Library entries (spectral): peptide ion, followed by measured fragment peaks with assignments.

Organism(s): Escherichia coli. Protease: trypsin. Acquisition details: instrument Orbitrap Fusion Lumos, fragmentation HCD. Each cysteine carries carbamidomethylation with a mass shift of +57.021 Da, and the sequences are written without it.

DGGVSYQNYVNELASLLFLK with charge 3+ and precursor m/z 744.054
178.290:9
230.078:28 [b3]
244.094:15 [internal NE]
260.198:8 [y2]
301.152:20 [a4]
329.147:25 [b4]
407.267:23 [y3]
416.179:8 [b5]
478.711:5
520.351:18 [y4]
542.243:7
561.233:6 [b6-H2O]
574.342:7 [y10(2+)]
633.436:12 [y5]
656.271:7
663.787:26
707.302:7 [b7]
720.329:13
720.469:52 [y6]
755.847:10
756.348:11
791.506:100 [y7]
821.346:14 [b8]
826.460:7 [y14(2+)]
846.901:8
904.590:36 [y8]
908.493:7
912.949:7
951.508:12 [y16(2+)]
967.386:6 [b9-NH3]
984.410:30 [b9]
998.425:9
1033.633:16 [y9]
1083.478:18 [b10]
1147.676:53 [y10]
1161.507:7
1197.522:7 [b11]
1246.745:11 [y11]
1274.592:7
1326.564:31 [b12]
Confidence: 0.99

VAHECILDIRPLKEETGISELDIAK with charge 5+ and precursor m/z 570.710
178.287:12
217.083:16 [internal SE]
218.151:34 [y2]
229.119:14 [internal LD]
280.177:24 [y5(2+)]
331.235:30 [y3]
341.672:41
388.215:33 [y7(2+)]
446.263:100 [y4]
469.726:21 [b8(2+)]
559.347:88 [y5]
567.107:20 [p-H2O(5+)]
567.308:23 [p-NH3(5+)]
567.509:28 [p-NH3(5+) isotope]
567.709:12 [p-NH3(5+) 2nd isotope]
597.247:36 [b5]
604.318:14 [b10(2+)]
638.032:92 [y17(3+)]
648.674:17
654.678:27 [b17(3+)]
655.012:40 [b17(3+) isotope]
676.374:46 [y18(3+)]
683.041:25
688.367:28
688.391:24 [y6]
688.618:57
688.869:42
692.372:58 [b18(3+)]
710.332:40 [b6]
714.069:57 [y19(3+)]
715.380:21
715.714:34
721.383:24 [b19(3+)]
755.066:13
758.394:17 [y7-NH3]
758.728:26
764.398:78 [b20(3+)]
775.422:77 [y7]
840.769:18
938.443:35 [b8]
Confidence: 0.99